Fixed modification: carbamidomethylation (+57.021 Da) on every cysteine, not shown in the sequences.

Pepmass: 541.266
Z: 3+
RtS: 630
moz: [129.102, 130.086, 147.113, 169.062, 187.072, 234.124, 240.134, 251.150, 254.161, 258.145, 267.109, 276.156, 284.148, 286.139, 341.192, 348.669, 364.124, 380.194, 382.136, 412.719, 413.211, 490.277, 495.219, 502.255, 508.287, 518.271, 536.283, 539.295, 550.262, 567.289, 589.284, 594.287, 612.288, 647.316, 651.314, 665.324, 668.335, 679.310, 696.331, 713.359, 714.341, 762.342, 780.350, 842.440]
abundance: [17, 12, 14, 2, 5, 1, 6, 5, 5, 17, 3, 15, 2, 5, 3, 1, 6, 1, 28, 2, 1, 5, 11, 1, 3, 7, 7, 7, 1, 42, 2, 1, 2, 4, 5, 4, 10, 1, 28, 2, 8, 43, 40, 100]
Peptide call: EGVLHEDPRSPEEK (firm, 99%)
Modified residues: none
Chemical formula: C68H108N20O26
Calculated mass: 1620.7744 Da
Explained intensity: 89%
Bonds covered: 10 of 13
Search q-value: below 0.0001
From protein: RPEL repeat protein (SMACR_07386, A0A8S8ZGV9)
Protein positions: 92-105
Organism: Sordaria macrospora
Order not shown by the fragments: E1-G2, P8-R9, P11-E12
Peak assignments:
mz,ion
147.113,y1
276.156,y2
502.255,y4
589.284,y5
842.440,y7
612.288,y10^2
187.072,b2
286.139,b3
536.283,b5
665.324,b6
780.350,b7
129.102,y1-H2O
130.086,y1-NH3
412.719,y7-H2O^2
413.211,y7-NH3^2
169.062,b2-H2O
518.271,b5-H2O
647.316,b6-H2O
762.342,b7-H2O
258.145,a3
508.287,a5
251.150,int LH
254.161,int PR
267.109,int HE
341.192,int PRS
364.124,int HED-H2O
380.194,int LHE
382.136,int HED
495.219,int LHED
567.289,int PRSPE
696.331,int PRSPEE

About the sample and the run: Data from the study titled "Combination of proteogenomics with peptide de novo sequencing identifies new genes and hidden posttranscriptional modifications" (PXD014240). Taxonomy: Sordaria macrospora. The sample: strain: R19027 (wild type); genotype: wild type; genome: PRJNA391581; material: mycelium; time: 7 days; medium: BMM liquid medium; method: trypsin digestion, pH 8. Proteins were proteolysed with trypsin.